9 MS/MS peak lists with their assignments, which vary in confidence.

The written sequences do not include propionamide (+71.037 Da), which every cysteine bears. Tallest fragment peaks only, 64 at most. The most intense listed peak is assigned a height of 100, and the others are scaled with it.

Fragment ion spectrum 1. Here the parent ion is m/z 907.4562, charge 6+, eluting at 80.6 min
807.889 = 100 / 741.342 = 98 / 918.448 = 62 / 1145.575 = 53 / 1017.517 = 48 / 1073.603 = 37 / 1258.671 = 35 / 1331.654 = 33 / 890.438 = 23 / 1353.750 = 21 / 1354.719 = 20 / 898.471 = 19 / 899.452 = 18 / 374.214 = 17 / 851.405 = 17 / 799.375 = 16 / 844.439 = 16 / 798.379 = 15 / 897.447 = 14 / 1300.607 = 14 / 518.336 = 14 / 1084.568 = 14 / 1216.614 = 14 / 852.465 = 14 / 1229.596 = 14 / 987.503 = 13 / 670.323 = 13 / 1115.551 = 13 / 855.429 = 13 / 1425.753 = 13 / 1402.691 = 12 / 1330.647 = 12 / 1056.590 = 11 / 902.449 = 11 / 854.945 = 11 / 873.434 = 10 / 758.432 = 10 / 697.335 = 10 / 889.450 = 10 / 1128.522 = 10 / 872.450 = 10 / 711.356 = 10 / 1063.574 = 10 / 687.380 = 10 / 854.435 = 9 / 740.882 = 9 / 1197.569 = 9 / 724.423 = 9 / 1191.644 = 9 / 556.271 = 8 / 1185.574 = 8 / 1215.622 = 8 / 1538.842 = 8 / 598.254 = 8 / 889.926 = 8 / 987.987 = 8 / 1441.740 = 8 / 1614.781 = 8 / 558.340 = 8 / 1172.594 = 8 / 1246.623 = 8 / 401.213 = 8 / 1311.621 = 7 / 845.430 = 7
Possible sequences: no peptide assigned

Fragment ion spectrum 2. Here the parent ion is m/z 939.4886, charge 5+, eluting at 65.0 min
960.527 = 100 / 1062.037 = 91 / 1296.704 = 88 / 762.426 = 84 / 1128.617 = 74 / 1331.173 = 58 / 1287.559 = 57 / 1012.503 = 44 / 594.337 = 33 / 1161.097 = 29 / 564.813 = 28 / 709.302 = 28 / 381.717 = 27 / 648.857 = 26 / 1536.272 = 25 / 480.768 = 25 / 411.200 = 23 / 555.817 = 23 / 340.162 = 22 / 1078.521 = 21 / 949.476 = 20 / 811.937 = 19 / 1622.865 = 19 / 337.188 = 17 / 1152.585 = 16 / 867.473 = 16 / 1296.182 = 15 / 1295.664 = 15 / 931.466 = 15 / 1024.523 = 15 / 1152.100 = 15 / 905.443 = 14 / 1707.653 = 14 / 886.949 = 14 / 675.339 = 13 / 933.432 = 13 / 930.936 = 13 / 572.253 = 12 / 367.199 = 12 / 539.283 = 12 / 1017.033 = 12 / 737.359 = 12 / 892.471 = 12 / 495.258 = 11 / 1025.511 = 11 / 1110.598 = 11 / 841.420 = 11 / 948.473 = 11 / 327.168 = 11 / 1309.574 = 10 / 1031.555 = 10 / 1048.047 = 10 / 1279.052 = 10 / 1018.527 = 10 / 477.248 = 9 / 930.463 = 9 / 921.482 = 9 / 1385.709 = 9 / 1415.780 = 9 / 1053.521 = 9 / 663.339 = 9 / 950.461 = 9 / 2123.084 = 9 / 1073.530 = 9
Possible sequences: none found

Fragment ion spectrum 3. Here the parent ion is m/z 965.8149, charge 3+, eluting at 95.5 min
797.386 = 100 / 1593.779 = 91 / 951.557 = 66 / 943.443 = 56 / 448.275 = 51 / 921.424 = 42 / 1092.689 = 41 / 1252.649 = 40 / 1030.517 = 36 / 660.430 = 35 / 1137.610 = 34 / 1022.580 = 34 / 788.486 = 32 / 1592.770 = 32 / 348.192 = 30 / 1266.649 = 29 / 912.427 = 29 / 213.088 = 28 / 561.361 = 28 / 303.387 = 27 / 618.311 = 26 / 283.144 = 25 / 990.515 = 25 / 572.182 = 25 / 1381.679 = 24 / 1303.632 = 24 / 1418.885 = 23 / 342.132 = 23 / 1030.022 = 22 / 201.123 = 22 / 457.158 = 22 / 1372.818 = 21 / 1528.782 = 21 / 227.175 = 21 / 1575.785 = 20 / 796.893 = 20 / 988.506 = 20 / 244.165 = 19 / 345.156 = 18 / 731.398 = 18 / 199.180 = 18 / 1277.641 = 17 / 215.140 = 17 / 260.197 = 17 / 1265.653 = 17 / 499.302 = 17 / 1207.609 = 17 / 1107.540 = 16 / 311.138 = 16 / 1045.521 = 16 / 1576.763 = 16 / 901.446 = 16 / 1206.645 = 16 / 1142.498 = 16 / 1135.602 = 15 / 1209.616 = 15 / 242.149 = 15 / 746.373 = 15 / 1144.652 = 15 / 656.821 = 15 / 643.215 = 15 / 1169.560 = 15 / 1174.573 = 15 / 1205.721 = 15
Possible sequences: no confident match

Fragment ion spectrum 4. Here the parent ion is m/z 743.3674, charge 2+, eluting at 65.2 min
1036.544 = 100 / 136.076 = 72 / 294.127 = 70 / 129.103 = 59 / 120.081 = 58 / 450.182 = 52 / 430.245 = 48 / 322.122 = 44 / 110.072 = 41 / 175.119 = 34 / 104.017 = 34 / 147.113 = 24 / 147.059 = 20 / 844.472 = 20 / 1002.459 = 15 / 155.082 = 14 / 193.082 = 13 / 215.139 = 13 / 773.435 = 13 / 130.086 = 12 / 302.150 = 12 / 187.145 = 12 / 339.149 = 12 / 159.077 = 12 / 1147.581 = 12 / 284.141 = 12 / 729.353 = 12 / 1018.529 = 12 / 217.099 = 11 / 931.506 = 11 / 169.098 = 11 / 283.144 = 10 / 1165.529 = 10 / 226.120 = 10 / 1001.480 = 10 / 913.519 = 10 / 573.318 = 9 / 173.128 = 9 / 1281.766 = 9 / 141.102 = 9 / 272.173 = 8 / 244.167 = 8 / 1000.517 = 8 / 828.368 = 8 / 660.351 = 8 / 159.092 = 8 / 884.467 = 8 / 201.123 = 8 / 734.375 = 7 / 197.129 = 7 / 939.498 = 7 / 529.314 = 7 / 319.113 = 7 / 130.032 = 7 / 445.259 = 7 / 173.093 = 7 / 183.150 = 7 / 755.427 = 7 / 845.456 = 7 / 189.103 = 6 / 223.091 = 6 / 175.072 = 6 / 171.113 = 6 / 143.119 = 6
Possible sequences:
#1 CFQPPIHQSLASS - low
Labelled peaks:
* 110.072 = immonium H
* 120.081 = immonium F
* 147.059 = a1
* 175.072 = y2-H2O
* 193.082 = y2
* 294.127 = a2
* 322.122 = b2
* 445.259 = int. PPIH
* 450.182 = b3
* 573.318 = int. PPIHQ
* 660.351 = int. PPIHQS
* 729.353 = y7
* 939.498 = y9
* 1018.529 = y10-H2O
* 1036.544 = y10
* 1147.581 = y11-NH3

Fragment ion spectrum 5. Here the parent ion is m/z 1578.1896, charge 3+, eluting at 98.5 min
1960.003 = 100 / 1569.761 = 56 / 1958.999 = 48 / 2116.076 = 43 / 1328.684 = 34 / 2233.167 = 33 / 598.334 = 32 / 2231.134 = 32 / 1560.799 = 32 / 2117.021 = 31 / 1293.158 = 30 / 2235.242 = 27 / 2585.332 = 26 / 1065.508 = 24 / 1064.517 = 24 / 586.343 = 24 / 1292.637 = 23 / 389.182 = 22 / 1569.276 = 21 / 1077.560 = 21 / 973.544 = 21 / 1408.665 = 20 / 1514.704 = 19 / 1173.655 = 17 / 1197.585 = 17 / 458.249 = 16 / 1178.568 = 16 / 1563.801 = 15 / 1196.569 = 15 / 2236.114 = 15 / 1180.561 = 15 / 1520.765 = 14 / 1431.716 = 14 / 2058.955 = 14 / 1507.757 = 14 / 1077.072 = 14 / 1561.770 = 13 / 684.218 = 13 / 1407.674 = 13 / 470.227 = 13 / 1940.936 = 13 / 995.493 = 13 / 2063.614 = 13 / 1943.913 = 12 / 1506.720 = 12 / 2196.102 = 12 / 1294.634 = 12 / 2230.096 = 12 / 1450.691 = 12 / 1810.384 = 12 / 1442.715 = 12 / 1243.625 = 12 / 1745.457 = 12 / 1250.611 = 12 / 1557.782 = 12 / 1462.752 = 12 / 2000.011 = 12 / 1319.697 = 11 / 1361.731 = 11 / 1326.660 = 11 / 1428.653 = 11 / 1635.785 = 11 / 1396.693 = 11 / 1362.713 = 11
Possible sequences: none found

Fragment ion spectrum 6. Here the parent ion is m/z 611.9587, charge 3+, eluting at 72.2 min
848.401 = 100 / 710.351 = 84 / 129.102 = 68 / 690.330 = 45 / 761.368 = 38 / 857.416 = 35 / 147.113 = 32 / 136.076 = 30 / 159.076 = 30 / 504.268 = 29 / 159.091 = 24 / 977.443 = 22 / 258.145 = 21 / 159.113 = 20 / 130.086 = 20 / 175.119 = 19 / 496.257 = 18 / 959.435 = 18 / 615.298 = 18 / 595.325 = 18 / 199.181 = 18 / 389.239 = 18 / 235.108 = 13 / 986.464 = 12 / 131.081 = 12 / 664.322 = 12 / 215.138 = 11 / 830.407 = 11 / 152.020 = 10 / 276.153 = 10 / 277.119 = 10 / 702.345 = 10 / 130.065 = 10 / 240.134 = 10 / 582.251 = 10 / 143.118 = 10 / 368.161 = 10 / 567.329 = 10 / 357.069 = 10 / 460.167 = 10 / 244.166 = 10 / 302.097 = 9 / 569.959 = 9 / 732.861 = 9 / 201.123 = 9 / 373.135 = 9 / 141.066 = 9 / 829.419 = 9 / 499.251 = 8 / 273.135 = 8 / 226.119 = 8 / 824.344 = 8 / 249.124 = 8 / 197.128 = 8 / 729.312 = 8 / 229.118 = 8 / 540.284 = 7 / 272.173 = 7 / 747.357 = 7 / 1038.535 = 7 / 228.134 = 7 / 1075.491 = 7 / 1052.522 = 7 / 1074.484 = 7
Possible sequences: unidentified

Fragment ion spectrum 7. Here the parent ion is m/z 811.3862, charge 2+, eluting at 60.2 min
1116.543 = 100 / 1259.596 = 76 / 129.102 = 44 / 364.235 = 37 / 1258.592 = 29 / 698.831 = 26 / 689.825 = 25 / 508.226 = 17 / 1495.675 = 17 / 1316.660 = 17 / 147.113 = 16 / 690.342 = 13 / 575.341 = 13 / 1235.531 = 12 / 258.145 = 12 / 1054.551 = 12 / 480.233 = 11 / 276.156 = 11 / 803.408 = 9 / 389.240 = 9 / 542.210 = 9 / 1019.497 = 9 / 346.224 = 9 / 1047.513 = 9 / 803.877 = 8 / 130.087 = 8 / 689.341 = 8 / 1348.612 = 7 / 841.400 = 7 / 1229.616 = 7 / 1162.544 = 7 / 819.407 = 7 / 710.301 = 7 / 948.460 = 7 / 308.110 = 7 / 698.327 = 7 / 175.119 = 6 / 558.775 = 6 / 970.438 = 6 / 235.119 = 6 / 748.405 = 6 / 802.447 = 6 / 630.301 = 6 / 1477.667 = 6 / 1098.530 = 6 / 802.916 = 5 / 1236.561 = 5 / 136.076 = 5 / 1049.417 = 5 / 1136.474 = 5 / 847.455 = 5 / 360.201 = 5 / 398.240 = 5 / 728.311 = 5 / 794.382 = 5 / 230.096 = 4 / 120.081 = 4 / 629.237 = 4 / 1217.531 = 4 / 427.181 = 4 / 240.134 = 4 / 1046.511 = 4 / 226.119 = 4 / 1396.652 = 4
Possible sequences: not identified

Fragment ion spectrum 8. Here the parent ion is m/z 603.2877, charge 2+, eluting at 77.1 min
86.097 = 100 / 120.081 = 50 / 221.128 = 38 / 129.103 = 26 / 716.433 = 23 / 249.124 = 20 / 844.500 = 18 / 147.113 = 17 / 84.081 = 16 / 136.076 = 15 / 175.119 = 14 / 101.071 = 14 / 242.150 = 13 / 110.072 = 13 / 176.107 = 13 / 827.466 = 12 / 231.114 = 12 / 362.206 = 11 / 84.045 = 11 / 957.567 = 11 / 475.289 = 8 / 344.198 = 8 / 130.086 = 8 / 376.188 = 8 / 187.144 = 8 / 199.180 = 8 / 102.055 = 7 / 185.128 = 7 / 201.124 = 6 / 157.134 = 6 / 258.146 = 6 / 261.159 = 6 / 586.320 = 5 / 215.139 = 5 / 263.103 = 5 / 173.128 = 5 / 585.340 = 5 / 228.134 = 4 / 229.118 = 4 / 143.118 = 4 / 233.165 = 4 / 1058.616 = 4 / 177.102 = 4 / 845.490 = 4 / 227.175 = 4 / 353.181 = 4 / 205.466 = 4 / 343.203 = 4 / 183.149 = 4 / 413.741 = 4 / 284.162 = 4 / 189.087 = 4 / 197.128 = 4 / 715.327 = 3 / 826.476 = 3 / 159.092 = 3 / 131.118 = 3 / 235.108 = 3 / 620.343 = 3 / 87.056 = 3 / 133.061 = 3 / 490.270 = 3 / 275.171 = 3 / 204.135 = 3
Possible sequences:
#1 TFLEFYEEK - low
Labelled peaks:
* 84.045 = immonium E-H2O
* 84.081 = immonium K-NH3
* 86.097 = immonium L/I
* 102.055 = immonium E
* 120.081 = immonium F
* 129.103 = y1-H2O
* 130.086 = y1-NH3
* 136.076 = immonium Y
* 147.113 = y1
* 221.128 = a2
* 231.114 = b2-H2O
* 233.165 = int. FL-CO
* 249.124 = b2
* 258.146 = y2-H2O
* 261.159 = int. FL
* 344.198 = b3-H2O
* 362.206 = b3
* 715.327 = y5

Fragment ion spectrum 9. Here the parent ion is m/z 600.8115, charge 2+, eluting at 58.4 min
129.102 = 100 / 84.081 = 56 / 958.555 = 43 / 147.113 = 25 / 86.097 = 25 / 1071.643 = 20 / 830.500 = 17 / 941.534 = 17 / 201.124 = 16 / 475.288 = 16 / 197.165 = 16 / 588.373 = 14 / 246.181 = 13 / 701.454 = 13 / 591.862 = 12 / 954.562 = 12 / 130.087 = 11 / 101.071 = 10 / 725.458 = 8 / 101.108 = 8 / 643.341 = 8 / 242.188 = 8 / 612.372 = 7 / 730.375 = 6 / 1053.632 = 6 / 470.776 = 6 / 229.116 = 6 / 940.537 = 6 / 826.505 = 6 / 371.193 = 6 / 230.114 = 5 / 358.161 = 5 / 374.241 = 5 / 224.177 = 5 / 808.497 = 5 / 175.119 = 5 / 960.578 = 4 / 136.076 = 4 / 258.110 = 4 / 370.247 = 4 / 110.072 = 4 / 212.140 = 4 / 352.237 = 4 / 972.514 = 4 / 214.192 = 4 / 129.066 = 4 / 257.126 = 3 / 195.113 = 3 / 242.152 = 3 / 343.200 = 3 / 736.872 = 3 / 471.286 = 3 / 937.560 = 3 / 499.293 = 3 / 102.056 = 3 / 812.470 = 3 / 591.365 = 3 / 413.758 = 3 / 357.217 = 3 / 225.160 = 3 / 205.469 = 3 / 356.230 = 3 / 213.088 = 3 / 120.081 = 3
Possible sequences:
#1 DIELSPEAQAK - moderate
Labelled peaks:
* 84.081 = immonium K-NH3
* 86.097 = immonium L/I
* 101.071 = immonium Q
* 101.108 = immonium K
* 102.056 = immonium E
* 129.102 = y1-H2O
* 130.087 = y1-NH3
* 147.113 = y1
* 201.124 = a2
* 229.116 = b2
* 358.161 = b3
* 643.341 = y6
* 730.375 = y7

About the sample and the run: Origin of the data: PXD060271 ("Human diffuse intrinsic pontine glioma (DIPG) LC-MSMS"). Taxon: Homo sapiens. Proteins were proteolysed with trypsin. Data were collected with HCD fragmentation on Q Exactive HF.